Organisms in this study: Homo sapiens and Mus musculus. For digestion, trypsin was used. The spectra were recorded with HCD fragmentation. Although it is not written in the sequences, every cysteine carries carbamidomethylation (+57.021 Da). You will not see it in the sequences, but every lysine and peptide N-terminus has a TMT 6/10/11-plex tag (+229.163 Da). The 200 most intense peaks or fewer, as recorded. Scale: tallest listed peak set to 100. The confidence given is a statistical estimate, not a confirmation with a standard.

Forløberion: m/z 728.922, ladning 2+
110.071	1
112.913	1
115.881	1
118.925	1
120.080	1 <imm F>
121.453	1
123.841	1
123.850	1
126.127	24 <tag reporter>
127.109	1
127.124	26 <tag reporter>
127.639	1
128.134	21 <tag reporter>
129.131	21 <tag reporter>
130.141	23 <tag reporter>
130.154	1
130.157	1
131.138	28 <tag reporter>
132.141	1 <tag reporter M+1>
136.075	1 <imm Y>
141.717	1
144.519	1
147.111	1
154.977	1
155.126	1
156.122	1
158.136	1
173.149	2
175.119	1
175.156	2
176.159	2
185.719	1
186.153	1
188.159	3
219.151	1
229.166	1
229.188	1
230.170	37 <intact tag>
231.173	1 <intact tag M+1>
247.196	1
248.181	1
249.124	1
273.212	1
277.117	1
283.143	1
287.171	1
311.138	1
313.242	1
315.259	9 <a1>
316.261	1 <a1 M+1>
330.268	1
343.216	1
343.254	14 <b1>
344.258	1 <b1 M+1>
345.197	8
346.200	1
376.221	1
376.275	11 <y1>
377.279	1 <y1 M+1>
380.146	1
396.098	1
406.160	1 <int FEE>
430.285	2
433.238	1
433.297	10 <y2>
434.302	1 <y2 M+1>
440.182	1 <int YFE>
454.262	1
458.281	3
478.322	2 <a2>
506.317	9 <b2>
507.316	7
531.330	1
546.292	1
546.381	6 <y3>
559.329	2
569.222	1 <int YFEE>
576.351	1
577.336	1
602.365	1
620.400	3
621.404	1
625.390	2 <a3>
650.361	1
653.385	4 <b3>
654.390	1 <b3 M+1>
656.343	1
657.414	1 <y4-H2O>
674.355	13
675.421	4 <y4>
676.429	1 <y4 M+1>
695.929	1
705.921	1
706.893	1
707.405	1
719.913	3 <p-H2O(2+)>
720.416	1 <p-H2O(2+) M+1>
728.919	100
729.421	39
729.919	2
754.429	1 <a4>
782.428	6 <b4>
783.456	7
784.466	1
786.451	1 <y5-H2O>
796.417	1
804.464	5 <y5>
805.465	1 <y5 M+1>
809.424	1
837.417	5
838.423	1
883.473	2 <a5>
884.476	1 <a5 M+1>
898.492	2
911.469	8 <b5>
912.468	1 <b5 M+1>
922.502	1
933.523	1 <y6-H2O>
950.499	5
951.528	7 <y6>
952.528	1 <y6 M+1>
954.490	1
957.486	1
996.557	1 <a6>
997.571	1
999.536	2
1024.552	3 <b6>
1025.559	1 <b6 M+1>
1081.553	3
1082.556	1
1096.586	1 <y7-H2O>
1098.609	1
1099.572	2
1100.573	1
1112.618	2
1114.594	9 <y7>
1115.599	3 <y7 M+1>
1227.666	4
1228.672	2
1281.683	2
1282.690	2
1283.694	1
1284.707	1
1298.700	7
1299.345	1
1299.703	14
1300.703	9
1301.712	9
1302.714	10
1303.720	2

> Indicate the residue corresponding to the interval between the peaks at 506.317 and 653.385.
Gap of 147.068 observed, consistent with residue mass 147.068 for phenylalanine (F).

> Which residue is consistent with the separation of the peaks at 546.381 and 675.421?
A difference of 129.040 is observed; it matches glutamate (E), residue mass 129.043.

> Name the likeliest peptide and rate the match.
LYFEELGK 0.90

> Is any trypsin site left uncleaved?
Missed sites: 0.